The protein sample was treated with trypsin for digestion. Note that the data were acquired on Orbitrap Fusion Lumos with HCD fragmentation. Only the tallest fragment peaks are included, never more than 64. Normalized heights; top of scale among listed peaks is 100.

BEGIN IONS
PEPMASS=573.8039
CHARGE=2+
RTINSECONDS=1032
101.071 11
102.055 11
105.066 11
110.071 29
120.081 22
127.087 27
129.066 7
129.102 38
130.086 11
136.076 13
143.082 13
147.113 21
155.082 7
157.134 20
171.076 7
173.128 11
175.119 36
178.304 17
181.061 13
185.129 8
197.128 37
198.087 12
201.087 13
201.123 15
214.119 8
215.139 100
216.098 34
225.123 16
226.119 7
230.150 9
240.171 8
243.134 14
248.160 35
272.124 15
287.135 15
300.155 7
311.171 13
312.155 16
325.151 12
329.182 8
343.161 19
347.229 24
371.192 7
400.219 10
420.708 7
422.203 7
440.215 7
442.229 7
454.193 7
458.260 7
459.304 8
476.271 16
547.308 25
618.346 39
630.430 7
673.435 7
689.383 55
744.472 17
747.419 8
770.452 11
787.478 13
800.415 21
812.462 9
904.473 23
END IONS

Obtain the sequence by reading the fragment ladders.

With m/z 573.8039 and charge 2+, the precursor has a neutral mass of 1145.593 Da.

In the y series, reading runs from the C-terminus and begins at water plus a proton (19.018):
y1 147.113: +128.095 = K
y2 248.160: +101.047 = T
y3 347.229: +99.069 = V
y4 476.271: +129.042 = E
y5 547.308: +71.037 = A
y6 618.346: +71.038 = A
y7 689.383: +71.037 = A
y9 904.473: +215.090 = a gap that fits N + T, or Q + S (order open)
Taking the last y ion from MH+ leaves 242.13 = a gap that fits E + L/I, or K + N (order open)

Partial sequence: [gap 242.13][gap 215.090]AAAEVTK.

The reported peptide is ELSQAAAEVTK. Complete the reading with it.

242.13 Da is EL, whose residues add up to 242.127.
215.090 Da is SQ, whose residues add up to 215.091.
Peptide mass: 1145.593 Da (calculated).

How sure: 0.99
Peak annotations: 101.071 is Q immonium; 102.055 is a(1); 129.102 is y(1)-H2O; 130.086 is y(1)-NH3; 143.082 is internal AA; 147.113 is y(1); 173.128 is internal LS-CO; 198.087 is internal SQ-H2O; 201.087 is internal AE; 201.123 is internal LS; 214.119 is internal AAA; 215.139 is a(2); 216.098 is internal SQ; 225.123 is b(2)-H2O; 230.150 is y(2)-H2O; 243.134 is b(2); 248.160 is y(2); 272.124 is internal AAE; 287.135 is internal SQA; 300.155 is internal AEV; 311.171 is internal LSQ-H2O; 312.155 is b(3)-H2O; 329.182 is internal LSQ; 343.161 is internal AAAE; 347.229 is y(3); 371.192 is internal AAEV; 400.219 is y(8)-H2O++; 440.215 is b(4)-H2O; 458.260 is y(4)-H2O; 476.271 is y(4); 547.308 is y(5); 618.346 is y(6); 689.383 is y(7); 800.415 is y(8)-NH3; 904.473 is y(9)